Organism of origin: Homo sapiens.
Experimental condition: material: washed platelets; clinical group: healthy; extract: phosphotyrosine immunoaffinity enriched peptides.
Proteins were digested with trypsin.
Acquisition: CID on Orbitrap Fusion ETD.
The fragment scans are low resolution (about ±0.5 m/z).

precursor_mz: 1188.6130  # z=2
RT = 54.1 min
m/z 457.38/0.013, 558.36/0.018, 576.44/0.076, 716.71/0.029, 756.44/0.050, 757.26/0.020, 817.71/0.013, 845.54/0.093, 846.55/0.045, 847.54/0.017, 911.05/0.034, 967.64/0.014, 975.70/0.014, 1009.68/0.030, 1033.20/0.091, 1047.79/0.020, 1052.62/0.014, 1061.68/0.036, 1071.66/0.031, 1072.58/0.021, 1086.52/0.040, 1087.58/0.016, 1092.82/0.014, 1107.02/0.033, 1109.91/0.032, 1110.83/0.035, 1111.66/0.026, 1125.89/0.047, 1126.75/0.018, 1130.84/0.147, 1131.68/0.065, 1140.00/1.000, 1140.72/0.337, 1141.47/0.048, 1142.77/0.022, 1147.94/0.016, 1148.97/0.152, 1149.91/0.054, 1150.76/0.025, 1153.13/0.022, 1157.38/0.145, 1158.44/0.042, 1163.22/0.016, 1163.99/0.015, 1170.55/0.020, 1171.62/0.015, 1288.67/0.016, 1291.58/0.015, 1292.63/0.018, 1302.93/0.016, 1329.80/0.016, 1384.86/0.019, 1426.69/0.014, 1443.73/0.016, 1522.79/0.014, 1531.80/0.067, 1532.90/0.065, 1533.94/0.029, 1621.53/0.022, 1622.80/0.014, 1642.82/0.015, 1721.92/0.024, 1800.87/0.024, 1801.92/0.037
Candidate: [+229.1629]-EK[+229.1629]EPEEELY[+79.9663]DLSK[+229.1629] [0.98]
PTMs: a TMT 6/10/11-plex tag on the N-terminus, a TMT 6/10/11-plex tag on K2, phosphorylation on Y9 and a TMT 6/10/11-plex tag on K13
Theoretical neutral mass: 2375.2118 Da
Share of listed intensity explained: 14%
Cleavages seen: 5 of 12
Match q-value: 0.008
Organism: Homo sapiens
Order not shown by the fragments: P4-E5, E6-D10, L11-K13
What each peak is:
576.44  y3
716.71  b2
845.54  b3
846.55  b3 iso1
1009.68  y12^2
1071.66  b5
1072.58  b5 iso1
1531.80  y10
1532.90  y10 iso1
1800.87  b10